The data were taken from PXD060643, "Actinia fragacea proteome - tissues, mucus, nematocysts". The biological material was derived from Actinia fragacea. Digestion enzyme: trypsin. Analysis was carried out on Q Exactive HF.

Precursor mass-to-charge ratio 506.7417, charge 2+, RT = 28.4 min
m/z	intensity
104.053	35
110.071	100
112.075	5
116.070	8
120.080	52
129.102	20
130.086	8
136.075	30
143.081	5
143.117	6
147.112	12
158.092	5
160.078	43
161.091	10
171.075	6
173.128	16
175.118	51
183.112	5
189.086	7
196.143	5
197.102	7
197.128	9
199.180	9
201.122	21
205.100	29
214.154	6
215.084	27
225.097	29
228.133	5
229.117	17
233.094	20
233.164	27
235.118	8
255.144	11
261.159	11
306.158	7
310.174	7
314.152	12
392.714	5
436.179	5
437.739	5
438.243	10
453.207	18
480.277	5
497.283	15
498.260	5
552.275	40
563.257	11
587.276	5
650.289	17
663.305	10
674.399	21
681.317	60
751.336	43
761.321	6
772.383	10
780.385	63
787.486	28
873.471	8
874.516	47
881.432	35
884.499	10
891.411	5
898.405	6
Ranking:
1) MTVEVYDR	99%
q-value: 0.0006
From protein: Protocadherin-like protein (LOC116305383, A0A6P8IZC5)
Measured neutral mass: 1011.469 Da
Labelled peaks:
imm. M 104.053
imm. Y 136.075
y1-17 158.092
y1 175.118
a2 205.100
b2-18 215.084
b2 233.094
b3-18 314.152
y3-17 436.179
y3 453.207
y4 552.275
y5-18 663.305
y5 681.317
y6 780.385
y7 881.432